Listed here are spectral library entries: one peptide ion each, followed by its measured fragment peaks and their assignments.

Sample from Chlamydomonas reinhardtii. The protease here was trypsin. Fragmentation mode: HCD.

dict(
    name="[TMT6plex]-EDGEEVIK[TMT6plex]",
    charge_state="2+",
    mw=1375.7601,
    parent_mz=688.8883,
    ms2=[(110.071,0.047),(112.087,0.037),(113.583,0.022),(136.075,0.037),(158.092,0.035),(158.298,0.023),(158.305,0.021),(159.619,0.024),(169.060,0.028),(175.118,0.205),(175.156,0.034),(176.159,0.097),(188.159,0.097),(194.688,0.021),(209.800,0.020),(212.389,0.022),(230.169,1.000,"cleaved tag"),(248.180,0.032),(272.171,0.285),(284.959,0.020),(296.750,0.022),(331.216,0.125,"a1"),(359.211,0.367,"b1"),(376.274,0.708,"y1"),(377.222,0.036),(402.254,0.043),(431.139,0.031,"internal DGEE"),(474.238,0.654,"b2"),(489.357,0.307,"y2"),(525.907,0.023),(531.259,0.055,"b3"),(573.309,0.032),(574.305,0.027),(588.426,0.220,"y3"),(632.306,0.051,"a4"),(660.300,0.289,"b4"),(679.878,0.251,"p-H2O++"),(699.457,0.026,"y4-H2O"),(717.468,0.193,"y4"),(745.410,0.032),(761.349,0.148,"a5"),(789.343,0.805,"b5"),(789.413,0.037),(795.043,0.025),(846.508,0.035,"y5"),(860.418,0.147,"a6"),(870.403,0.036,"b6-H2O"),(888.411,0.731,"b6"),(903.529,0.374,"y6"),(945.800,0.026),(946.039,0.033),(962.614,0.024),(973.508,0.035),(1001.495,0.354,"b7"),(1018.556,0.186,"y7"),(1019.507,0.090),(1147.600,0.180),(1201.621,0.088),(1203.623,0.032),(1204.632,0.036),(1218.635,0.360),(1219.637,0.627),(1221.651,0.271),(1222.636,0.230)]
)
Confidence: 0.99

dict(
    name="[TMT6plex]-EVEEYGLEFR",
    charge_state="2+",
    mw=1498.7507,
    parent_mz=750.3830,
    ms2=[(110.071,0.196),(112.087,0.146,"immonium R-NH3"),(115.086,0.088),(116.070,0.092),(120.080,0.380,"immonium F"),(136.075,0.378,"immonium Y"),(143.117,0.102,"internal GL-CO"),(157.133,0.043),(158.092,0.400,"y1-NH3"),(171.112,0.106,"internal GL"),(173.149,0.040),(175.118,1.000,"y1"),(176.159,0.042),(188.159,0.090),(190.097,0.117),(201.086,0.073),(201.122,0.089,"internal VE-CO"),(229.117,0.080,"internal VE"),(230.169,0.932,"cleaved tag"),(243.132,0.079,"internal LE"),(245.076,0.133),(248.179,0.079),(259.091,0.043,"internal EE"),(263.084,0.045),(268.164,0.042),(272.122,0.036),(291.079,0.080),(300.155,0.034,"internal GLE"),(305.159,0.244,"y2-NH3"),(316.112,0.038),(322.186,0.892,"y2"),(331.216,0.261,"a1"),(345.223,0.420),(359.211,0.481,"b1"),(376.274,0.409),(430.283,0.126,"a2"),(447.311,0.093),(453.116,0.047),(458.278,0.214,"b2"),(463.126,0.107),(489.358,0.114),(560.393,0.117),(587.321,0.299,"b3"),(621.337,0.038,"y5"),(686.388,0.045),(688.368,0.110,"a4"),(716.362,0.467,"b4"),(741.376,0.045,"p-H2O++"),(784.395,0.319,"y6"),(879.422,0.206,"b5"),(913.435,0.211,"y7"),(936.446,0.815,"b6"),(1021.532,0.098,"a7"),(1042.480,0.200,"y8"),(1049.525,0.216,"b7"),(1141.546,0.322,"y9"),(1178.573,0.276,"b8"),(1270.591,0.079),(1324.597,0.111),(1327.611,0.039),(1341.624,0.377),(1342.624,0.582),(1344.635,0.179),(1345.633,0.226)]
)
Confidence: 0.99

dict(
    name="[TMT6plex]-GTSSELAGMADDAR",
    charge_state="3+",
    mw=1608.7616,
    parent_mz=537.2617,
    ms2=[(112.087,0.085,"immonium R-NH3"),(113.071,0.102),(115.086,0.078),(116.070,0.055),(136.075,0.050),(158.092,0.165,"y1-NH3"),(161.074,0.065,"internal GM-CO"),(173.092,0.055),(175.119,0.597,"y1"),(189.069,0.048,"internal GM"),(199.071,0.060),(199.107,0.063),(227.102,0.153),(229.129,0.082,"y2-NH3"),(230.170,0.370,"cleaved tag"),(240.097,0.055),(241.092,0.070),(246.156,0.789,"y2"),(255.097,0.131),(272.123,0.072),(273.212,0.058),(287.134,0.052),(299.061,0.050),(300.061,0.064),(302.098,0.069,"internal ADD"),(315.130,0.051),(343.254,0.052),(346.182,0.132),(346.276,0.076),(349.284,0.181),(361.182,0.187,"y3"),(376.275,0.141),(378.310,0.095),(388.239,0.062,"b2"),(407.155,0.104),(418.314,0.120),(420.321,0.318),(425.165,0.085),(445.251,0.185),(447.312,0.115),(448.316,0.180),(456.338,0.055),(475.271,0.131,"b3"),(476.208,0.073,"y4"),(495.353,0.062),(529.317,0.059),(534.307,0.096,"a4"),(544.292,0.164,"b4-H2O"),(547.246,0.217,"y5"),(558.336,0.110),(562.302,0.256,"b4"),(659.385,0.106),(663.351,0.408,"a5"),(673.334,0.084,"b5-H2O"),(678.287,0.060,"y6"),(686.431,0.086),(691.344,1.000,"b5"),(726.348,0.066),(726.849,0.114),(735.306,0.339,"y7"),(776.431,0.066,"a6"),(804.428,0.139,"b6"),(806.342,0.151,"y8"),(932.487,0.061,"b8")]
)
Confidence: 0.99